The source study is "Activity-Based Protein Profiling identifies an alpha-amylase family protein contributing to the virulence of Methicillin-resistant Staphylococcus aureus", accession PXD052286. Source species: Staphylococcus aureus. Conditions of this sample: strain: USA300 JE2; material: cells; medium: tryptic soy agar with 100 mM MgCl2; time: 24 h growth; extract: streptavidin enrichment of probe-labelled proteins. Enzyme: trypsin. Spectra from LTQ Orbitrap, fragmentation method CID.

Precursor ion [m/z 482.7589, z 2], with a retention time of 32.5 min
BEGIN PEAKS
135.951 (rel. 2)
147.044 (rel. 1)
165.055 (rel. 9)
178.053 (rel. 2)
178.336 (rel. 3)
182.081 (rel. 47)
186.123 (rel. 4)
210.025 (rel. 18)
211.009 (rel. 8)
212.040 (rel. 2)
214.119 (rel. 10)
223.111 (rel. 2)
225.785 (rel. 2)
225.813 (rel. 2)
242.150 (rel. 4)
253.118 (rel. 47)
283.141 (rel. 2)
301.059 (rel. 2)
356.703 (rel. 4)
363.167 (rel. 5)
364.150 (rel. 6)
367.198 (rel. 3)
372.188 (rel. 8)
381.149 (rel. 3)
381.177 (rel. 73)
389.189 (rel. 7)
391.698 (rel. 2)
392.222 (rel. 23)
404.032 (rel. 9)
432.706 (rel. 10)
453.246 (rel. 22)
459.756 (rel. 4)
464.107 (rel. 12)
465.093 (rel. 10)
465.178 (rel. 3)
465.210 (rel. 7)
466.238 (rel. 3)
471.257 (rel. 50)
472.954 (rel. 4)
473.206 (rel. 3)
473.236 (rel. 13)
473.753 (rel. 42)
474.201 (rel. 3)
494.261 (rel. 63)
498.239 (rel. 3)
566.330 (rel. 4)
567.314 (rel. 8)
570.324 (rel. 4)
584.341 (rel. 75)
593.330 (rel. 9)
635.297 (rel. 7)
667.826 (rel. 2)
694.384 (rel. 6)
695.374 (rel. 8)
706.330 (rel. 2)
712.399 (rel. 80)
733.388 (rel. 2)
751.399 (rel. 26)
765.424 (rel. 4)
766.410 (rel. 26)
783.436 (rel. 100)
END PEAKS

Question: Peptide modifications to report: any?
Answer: No reportable modification.

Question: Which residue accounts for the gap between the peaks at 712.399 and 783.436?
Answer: The step is 71.037; alanine (A) has residue mass 71.037 and matches it.

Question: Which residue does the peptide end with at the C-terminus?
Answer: That is tyrosine (Y).

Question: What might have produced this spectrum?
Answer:
  NVGTVIQAY, probability 99%

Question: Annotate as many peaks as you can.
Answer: {"y1": 182.08, "a2": 186.12, "b2": 214.12, "int. IQ": 242.15, "y2": 253.12, "y3-H2O": 363.17, "y3-NH3": 364.15, "b4": 372.19, "y3": 381.18, "b5-H2O": 453.25, "b5": 471.26, "precursor-H2O²⁺": 473.75, "y4": 494.26, "b6-H2O": 566.33, "b6-NH3": 567.31, "b6": 584.34, "y5": 593.33, "y6": 694.38, "b7-NH3": 695.37, "b7": 712.40, "y7-H2O": 733.39, "y7": 751.40, "b8-H2O": 765.42, "b8-NH3": 766.41, "b8": 783.44}

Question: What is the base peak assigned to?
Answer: m/z 783.436 corresponds to b8, i.e. the first 8 residues (NVGTVIQA), charge 1+.

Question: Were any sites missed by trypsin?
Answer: No missed cleavages.